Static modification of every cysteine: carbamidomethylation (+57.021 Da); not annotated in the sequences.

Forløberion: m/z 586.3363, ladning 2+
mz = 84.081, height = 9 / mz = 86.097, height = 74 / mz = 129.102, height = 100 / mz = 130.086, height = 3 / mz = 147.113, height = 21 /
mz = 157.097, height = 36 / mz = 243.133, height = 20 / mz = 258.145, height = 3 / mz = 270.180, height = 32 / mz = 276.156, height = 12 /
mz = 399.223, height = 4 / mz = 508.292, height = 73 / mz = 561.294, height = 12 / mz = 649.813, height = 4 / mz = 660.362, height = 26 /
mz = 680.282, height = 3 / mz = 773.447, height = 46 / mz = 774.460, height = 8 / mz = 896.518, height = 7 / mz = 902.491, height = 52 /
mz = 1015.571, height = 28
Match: GVLELVREEK (99%)
Formula: C51H90N14O17 | Calculated mass: 1170.6608 Da | Explained intensity: 97% | Cleavages seen: 7 of 9 | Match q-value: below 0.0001 | From protein: Aspartate ammonia-lyase (aspA, Q88C45) | Protein's organism: Pseudomonas putida | Precursor neutral mass: 1170.658 Da | Order not fixed by the main ion series: G1-V2, R7-E8
Peak identities:
84.081 → Imm-K-NH3
86.097 → Imm-L/I
129.102 → a2
130.086 → y1-NH3
147.113 → y1
157.097 → b2
243.133 → internal-LE
258.145 → y2-H2O
270.180 → b3
276.156 → y2
399.223 → b4
508.292 → y8 2+
561.294 → y4
660.362 → y5
773.447 → y6
896.518 → b8
902.491 → y7
1015.571 → y8

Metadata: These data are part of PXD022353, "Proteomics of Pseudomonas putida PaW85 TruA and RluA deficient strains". The sample under study is from Pseudomonas putida KT2440. Conditions of this sample: strain: PaW85 (KT2440 isogenic); material: whole cells; genotype: wild type; medium: M9 glucose + casamino acids; time: mid-log phase. enzyme=trypsin. The mass spectrometer used for acquisition was LTQ Orbitrap XL.